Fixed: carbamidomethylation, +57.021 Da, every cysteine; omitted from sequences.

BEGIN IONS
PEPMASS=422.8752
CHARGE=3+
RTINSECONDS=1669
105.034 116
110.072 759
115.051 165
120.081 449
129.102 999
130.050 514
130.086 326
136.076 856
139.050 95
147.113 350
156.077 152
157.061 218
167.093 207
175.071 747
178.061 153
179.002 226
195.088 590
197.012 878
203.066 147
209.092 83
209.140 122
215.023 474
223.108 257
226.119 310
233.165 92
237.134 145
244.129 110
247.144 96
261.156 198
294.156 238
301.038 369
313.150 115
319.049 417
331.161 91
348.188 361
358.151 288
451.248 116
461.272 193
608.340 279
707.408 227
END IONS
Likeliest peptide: DSYGHVFLSNK, high
Modifications: none; Molecular formula: C57H83N15O18; Calculated mass: 1265.6041 Da; Explained intensity: 63%; Cleavages seen: 8 of 10; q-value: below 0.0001; Protein match: Hephaestin (Heph, Q9Z0Z4); Position in protein: 762-772; Taxon: Mus musculus; Neutral mass: 1265.604 Da
Ions assigned: imm H = 110.072 | imm F = 120.081 | y1-18 = 129.102 | y1-17 = 130.086 | imm Y = 136.076 | y1 = 147.113 | internal GH-28 = 167.093 | a2 = 175.071 | internal GH = 195.088 | b2 = 203.066 | internal HV-28 = 209.140 | internal HV = 237.134 | y2-17 = 244.129 | internal VF = 247.144 | y2 = 261.156 | internal GHV = 294.156 | y3-17 = 331.161 | y3 = 348.188 | internal YGH = 358.151 | y8(2+) = 451.248 | y4 = 461.272 | y5 = 608.340 | y6 = 707.408

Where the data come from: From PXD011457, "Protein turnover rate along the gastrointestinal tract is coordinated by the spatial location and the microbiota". Taxon: Mus musculus. Protein digestion was performed with trypsin. The peptide ions were fragmented by HCD.